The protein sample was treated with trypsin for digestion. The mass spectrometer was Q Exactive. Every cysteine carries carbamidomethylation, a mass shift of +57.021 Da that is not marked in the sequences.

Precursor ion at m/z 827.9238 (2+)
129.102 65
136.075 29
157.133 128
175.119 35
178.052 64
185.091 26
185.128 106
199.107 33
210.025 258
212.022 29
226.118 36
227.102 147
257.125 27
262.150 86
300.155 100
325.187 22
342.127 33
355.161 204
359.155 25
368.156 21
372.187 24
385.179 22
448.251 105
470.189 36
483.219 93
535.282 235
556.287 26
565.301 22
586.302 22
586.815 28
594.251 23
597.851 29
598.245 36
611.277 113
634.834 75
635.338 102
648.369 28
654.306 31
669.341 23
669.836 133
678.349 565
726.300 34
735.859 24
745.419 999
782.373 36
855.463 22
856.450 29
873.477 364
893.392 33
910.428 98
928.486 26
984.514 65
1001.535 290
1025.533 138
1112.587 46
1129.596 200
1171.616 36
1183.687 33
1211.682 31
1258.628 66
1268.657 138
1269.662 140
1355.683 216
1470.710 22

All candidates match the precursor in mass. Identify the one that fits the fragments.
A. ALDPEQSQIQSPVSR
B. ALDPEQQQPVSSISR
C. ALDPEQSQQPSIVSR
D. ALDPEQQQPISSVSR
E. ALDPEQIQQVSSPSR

Best fit: D
b and y ions matched: 13 for A, 18 for B, 13 for C, 20 for D and 13 for E.

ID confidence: 99%
Annotation:
m/z 157.133: a2
m/z 175.119: y1
m/z 185.128: b2
m/z 199.107: int. PE-CO
m/z 226.118: int. QP
m/z 227.102: int. PE
m/z 257.125: int. QQ
m/z 262.150: y2
m/z 300.155: b3
m/z 342.127: int. DPE
m/z 355.161: int. PEQ
m/z 448.251: y4
m/z 470.189: int. DPEQ
m/z 483.219: int. PEQQ
m/z 535.282: y5
m/z 565.301: y10²⁺
m/z 611.277: int. PEQQQ
m/z 648.369: y6
m/z 654.306: b6
m/z 669.341: y12-H2O²⁺
m/z 669.836: y12-NH3²⁺
m/z 678.349: y12²⁺
m/z 735.859: y13²⁺
m/z 745.419: y7
m/z 782.373: b7
m/z 855.463: y8-H2O
m/z 856.450: y8-NH3
m/z 873.477: y8
m/z 893.392: b8-NH3
m/z 910.428: b8
m/z 984.514: y9-NH3
m/z 1001.535: y9
m/z 1129.596: y10
m/z 1258.628: y11
m/z 1355.683: y12
m/z 1470.710: y13